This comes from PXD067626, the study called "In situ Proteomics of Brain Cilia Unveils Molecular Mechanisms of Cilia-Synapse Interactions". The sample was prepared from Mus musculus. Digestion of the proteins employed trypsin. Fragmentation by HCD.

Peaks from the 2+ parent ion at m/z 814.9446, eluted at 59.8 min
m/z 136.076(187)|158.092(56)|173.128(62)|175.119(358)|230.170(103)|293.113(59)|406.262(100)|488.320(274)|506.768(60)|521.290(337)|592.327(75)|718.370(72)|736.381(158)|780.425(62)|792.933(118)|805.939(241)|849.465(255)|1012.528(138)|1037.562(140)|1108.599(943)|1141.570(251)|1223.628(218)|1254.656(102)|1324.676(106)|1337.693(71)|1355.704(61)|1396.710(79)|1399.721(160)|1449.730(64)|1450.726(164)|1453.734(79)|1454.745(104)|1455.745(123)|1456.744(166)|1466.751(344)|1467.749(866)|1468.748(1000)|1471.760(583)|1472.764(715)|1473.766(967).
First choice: [TMTpro]-TDAGSLYELTVR
Estimated confidence: almost certain, 99%
Theoretical neutral mass: 1627.8742 Da; Precursor mass error: +0.3 ppm; Explained intensity: 41%; Cleavages seen: 10 of 11; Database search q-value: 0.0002; Protein match: F-box only protein 2 (Fbxo2, Q80UW2); Taxon: Mus musculus
Explained peaks:
136.076 → imm. Y
158.092 → y1-NH3
175.119 → y1
293.113 → int. YE
406.262 → b1
488.320 → y4
521.290 → b2
592.327 → b3
718.370 → b5-H2O
736.381 → b5
780.425 → y6
805.939 → p-H2O++
849.465 → b6
1012.528 → b7
1037.562 → y9
1108.599 → y10
1141.570 → b8
1223.628 → y11
1254.656 → b9
1337.693 → b10-H2O
1355.704 → b10